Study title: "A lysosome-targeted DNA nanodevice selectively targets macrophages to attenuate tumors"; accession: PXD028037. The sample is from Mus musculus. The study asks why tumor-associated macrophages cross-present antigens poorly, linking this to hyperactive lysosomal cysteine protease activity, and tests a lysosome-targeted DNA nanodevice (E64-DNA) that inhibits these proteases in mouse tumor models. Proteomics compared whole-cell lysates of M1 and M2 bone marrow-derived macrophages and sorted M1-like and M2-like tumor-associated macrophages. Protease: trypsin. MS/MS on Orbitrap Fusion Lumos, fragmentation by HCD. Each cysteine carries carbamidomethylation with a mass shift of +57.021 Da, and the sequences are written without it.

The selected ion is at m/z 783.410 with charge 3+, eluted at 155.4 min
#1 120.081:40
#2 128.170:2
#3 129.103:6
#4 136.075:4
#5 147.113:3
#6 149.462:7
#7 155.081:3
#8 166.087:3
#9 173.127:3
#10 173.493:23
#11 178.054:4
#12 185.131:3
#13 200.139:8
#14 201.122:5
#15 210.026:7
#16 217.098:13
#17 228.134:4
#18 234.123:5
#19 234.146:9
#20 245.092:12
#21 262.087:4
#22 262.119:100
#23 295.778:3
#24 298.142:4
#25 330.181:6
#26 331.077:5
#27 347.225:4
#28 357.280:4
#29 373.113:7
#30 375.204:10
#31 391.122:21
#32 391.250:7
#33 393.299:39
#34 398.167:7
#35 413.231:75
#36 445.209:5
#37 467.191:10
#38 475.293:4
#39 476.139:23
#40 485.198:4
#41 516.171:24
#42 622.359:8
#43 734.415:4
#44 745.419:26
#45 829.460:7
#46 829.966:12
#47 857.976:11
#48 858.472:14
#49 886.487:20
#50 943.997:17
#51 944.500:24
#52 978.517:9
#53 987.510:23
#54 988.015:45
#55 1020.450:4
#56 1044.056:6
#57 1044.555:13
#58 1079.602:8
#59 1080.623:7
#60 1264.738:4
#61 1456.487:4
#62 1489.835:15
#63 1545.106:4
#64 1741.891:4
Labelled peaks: 262.119 b2, 988.015 y19²⁺ 13C, 120.081 imm(F), 745.419 y13²⁺, 944.500 y18²⁺ 13C, 987.510 y19²⁺, 886.487 y17²⁺, 943.997 y18²⁺, 1489.835 y13, 858.472 y16²⁺ 13C, 1044.555 y20²⁺ 13C, 245.092 b2-NH3, 829.966 y15²⁺ 13C, 857.976 y16²⁺, 375.204 b3, 234.146 y2, 978.517 y19-H2O²⁺, 622.359 y5, 200.139 int(NI-CO), 1079.602 y9, 829.460 y15²⁺, 1044.056 y20²⁺, 129.103 y1-H2O, 445.209 b4-NH3, 201.122 int(IS), 234.123 a2, 298.142 int(APE), 475.293 y4, 347.225 y3, 228.134 int(NI), 147.113 y1, 173.127 int(IS-CO), 185.131 int(AI), 155.081 int(GP)
First choice: FNISN(+0.98)GGPAPEAITDKIFQISK
Confidence: secure, 98%
Mods: deamidation on N5 | Molecular formula: C106H166N26O34 | Protein: Phosphoglucomutase-1 (Pgm1, Q9D0F9) | Residues: 131-152 | Taxon: Mus musculus | Residues the ladder does not order: F1-N2, P8-A9, P10-I13, T14-I17